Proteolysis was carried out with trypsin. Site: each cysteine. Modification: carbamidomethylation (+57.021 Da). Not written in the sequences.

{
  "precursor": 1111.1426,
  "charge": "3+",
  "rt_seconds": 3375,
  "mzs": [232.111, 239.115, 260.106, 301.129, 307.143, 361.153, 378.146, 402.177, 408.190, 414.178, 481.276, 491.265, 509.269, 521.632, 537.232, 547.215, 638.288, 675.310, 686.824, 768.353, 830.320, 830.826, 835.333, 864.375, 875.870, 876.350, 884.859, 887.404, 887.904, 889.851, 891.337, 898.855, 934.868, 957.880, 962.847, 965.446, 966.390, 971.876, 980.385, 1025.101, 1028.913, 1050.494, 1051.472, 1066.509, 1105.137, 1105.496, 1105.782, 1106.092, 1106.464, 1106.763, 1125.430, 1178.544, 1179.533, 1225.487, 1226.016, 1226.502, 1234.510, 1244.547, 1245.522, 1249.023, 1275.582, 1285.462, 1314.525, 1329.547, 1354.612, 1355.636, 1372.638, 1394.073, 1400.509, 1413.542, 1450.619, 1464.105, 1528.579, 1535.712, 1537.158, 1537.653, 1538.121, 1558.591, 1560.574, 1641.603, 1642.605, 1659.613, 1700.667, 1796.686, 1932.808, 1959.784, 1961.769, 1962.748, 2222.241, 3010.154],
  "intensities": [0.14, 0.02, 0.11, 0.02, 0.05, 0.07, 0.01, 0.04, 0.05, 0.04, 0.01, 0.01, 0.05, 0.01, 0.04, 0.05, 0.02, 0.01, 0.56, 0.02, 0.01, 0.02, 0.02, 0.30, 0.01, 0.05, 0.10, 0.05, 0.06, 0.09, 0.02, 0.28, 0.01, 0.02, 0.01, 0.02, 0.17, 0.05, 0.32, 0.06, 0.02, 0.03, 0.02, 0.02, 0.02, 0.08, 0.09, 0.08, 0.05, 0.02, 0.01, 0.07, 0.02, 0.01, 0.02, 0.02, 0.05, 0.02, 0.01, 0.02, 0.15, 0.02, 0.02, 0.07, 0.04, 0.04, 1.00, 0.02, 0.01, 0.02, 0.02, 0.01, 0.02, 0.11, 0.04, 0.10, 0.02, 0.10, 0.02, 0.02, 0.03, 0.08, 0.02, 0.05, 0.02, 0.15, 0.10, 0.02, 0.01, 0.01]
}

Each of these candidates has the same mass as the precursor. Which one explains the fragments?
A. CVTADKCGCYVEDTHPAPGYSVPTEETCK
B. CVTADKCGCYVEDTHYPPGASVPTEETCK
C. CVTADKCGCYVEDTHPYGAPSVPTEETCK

Best fit: B
b and y ions with a match: 22 for A, 28 for B and 25 for C.

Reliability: very high, 99%
Peaks accounted for: y2 (307.14), y3 (408.19), y4 (537.23), y7 (864.38), y11 (1178.54), y12 (1275.58), y12^2+ (638.29), y13 (1372.64), y13^2+ (686.82), y14 (1535.71), y14^2+ (768.35), y16^2+ (887.40), y22^2+ (1249.02), y25^2+ (1450.62), b2 (260.11), b3 (361.15), b5 (547.22), b6 (675.31), b7 (835.33), b11 (1314.53), b13 (1558.59), b14^2+ (830.32), b15 (1796.69), b15^2+ (898.86), b16 (1959.78), b16^2+ (980.39), b17^2+ (1028.91), b22^2+ (1234.51), y13-H2O (1354.61), b4-H2O (414.18), b14-NH3 (1642.61), b15-H2O^2+ (889.85), b16-NH3^2+ (971.88), b22-NH3^2+ (1226.02), a2 (232.11), p-H2O^3+ (1105.14), internal TH (239.12), internal HY (301.13), internal THY (402.18), internal PPGASV (509.27), b14^2+ iso1 (830.83), y16^2+ iso1 (887.90)